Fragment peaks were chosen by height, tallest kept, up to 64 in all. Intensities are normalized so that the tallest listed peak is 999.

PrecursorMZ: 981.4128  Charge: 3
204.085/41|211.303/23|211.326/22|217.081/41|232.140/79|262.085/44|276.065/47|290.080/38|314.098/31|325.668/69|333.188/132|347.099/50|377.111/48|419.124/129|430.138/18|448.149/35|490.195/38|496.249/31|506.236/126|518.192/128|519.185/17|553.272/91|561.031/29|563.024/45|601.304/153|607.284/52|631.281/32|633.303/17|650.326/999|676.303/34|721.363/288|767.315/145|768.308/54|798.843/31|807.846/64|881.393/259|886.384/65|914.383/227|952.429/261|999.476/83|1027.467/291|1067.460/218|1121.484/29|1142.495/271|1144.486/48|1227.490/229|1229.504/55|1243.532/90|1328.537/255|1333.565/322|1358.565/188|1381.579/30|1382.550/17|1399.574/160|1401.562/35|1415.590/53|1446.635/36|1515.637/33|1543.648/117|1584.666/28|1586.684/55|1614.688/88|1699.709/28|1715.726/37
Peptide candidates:
  RFSDTC[Carbamidomethyl]FLDTDGQATC[Carbamidomethyl]DAC[Carbamidomethyl]APGYTGR (confident)
Mods: carbamidomethylation on C6, carbamidomethylation on C16 and carbamidomethylation on C19
Calculated mass: 2941.2065 Da
Mass error: +3.4 ppm
Order not fixed by the main ion series: R1-D4, G25-R26
Identified fragments:
204.085/41 = ?|211.303/23 = ?|211.326/22 = ?|217.081/41 = internal DT|232.140/79 = y(2)|262.085/44 = internal TC[Carbamidomethyl]|276.065/47 = internal C[Carbamidomethyl]D|290.080/38 = ?|314.098/31 = ?|325.668/69 = y(6)^2+|333.188/132 = y(3)|347.099/50 = internal C[Carbamidomethyl]DA|377.111/48 = internal DTC[Carbamidomethyl]|419.124/129 = ?|430.138/18 = ?|448.149/35 = internal ATC[Carbamidomethyl]D|490.195/38 = ?|496.249/31 = y(4)|506.236/126 = b(4)|518.192/128 = ?|519.185/17 = ?|553.272/91 = y(5)|561.031/29 = ?|563.024/45 = ?|601.304/153 = ?|607.284/52 = b(5)|631.281/32 = ?|633.303/17 = y(6)-NH3|650.326/999 = y(6)|676.303/34 = ?|721.363/288 = y(7)|767.315/145 = b(6)|768.308/54 = ?|798.843/31 = b(14)-H2O^2+|807.846/64 = b(14)^2+|881.393/259 = y(8)|886.384/65 = a(7)|914.383/227 = b(7)|952.429/261 = y(9)|999.476/83 = a(8)|1027.467/291 = b(8)|1067.460/218 = y(10)|1121.484/29 = ?|1142.495/271 = b(9)|1144.486/48 = ?|1227.490/229 = y(11)|1229.504/55 = ?|1243.532/90 = b(10)|1328.537/255 = y(12)|1333.565/322 = ?|1358.565/188 = b(11)|1381.579/30 = ?|1382.550/17 = y(13)-NH3|1399.574/160 = y(13)|1401.562/35 = ?|1415.590/53 = b(12)|1446.635/36 = ?|1515.637/33 = ?|1543.648/117 = b(13)|1584.666/28 = y(15)|1586.684/55 = a(14)|1614.688/88 = b(14)|1699.709/28 = ?|1715.726/37 = b(15)

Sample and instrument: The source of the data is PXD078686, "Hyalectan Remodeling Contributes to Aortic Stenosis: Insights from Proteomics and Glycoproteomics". The sample derives from Homo sapiens. Experimental condition: material: aortic valve leaflet; extract: 4 M guanidine hydrochloride extract (core matrisome), deglycosylated. The protease here was trypsin. The instrument was Q Exactive HF, and the fragmentation method was HCD.